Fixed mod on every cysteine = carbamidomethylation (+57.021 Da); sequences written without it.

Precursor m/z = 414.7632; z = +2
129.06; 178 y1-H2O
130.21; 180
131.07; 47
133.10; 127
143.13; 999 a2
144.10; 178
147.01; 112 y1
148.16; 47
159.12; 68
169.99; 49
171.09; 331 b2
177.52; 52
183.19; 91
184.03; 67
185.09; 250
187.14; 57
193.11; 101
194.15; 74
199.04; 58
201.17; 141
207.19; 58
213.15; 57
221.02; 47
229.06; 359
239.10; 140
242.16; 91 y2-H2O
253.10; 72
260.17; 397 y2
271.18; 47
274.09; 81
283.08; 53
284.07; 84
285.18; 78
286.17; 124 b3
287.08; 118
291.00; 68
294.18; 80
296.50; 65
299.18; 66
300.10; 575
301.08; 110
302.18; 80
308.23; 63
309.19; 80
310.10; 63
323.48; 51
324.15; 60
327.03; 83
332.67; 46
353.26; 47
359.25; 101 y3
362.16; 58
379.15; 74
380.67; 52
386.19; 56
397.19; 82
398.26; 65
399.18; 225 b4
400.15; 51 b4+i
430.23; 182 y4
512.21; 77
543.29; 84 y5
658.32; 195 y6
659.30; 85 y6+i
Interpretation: GLDLAVLK (0.99)
Formula: C38H69N9O11 | Calculated monoisotopic mass: 827.5117 Da | Precursor mass error: +0.2 ppm | Cleavages seen: 6 of 7 | Observed mass: 827.512 Da | Stretches of unproven order: G1-L2

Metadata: The sample was sourced from Trichodesmium erythraeum IMS101. Sample conditions: strain: IMS101. Proteolysis was carried out with trypsin. Spectrometer: Orbitrap Fusion. Fragment tolerance: 0.5 m/z.